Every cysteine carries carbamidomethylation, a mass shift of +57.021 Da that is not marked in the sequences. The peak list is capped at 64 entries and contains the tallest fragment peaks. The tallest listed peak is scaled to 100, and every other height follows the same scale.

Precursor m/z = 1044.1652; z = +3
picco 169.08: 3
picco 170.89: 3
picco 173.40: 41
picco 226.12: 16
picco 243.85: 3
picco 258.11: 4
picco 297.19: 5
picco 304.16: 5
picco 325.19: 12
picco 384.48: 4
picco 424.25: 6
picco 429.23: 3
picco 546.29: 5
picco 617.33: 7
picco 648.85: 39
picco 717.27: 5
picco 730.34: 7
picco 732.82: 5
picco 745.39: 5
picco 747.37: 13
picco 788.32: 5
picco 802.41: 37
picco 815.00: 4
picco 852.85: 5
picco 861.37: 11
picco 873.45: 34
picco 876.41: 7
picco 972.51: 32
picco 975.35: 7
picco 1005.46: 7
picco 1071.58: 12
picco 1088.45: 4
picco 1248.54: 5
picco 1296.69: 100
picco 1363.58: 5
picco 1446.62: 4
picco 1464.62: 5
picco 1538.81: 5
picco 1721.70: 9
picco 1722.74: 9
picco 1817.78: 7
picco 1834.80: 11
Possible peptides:
1) IYQENVEENEDTQELPQVVAGQALEER (prob. 99%)
Modified residues: none; Chemical formula: C132H208N36O52; Intensity explained: 78%; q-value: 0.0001; Organism: Ferrimicrobium acidiphilum
Ions assigned: internal-PQ 226.12 | internal-QE 258.11 | y2 304.16 | internal-PQV 325.19 | internal-PQVV 424.25 | y4 546.29 | y5 617.33 | y12^2 648.85 | b6-NH3 730.34 | y6 745.39 | b6 747.37 | y7 802.41 | y8 873.45 | b7 876.41 | y9 972.51 | b8 1005.46 | y10 1071.58 | b10 1248.54 | y12 1296.69 | b11 1363.58 | b12-H2O 1446.62 | b12 1464.62 | y14 1538.81 | b14 1721.70 | b15-NH3 1817.78 | b15 1834.80

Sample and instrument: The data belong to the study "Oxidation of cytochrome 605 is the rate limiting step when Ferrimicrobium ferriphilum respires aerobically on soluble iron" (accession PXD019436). The sample originates from Ferrimicrobium acidiphilum DSM 19497. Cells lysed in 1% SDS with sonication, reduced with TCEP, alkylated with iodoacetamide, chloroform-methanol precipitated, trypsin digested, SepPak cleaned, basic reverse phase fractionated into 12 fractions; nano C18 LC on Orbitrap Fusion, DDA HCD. The protein sample was treated with trypsin for digestion. Acquisition: HCD on Orbitrap Fusion.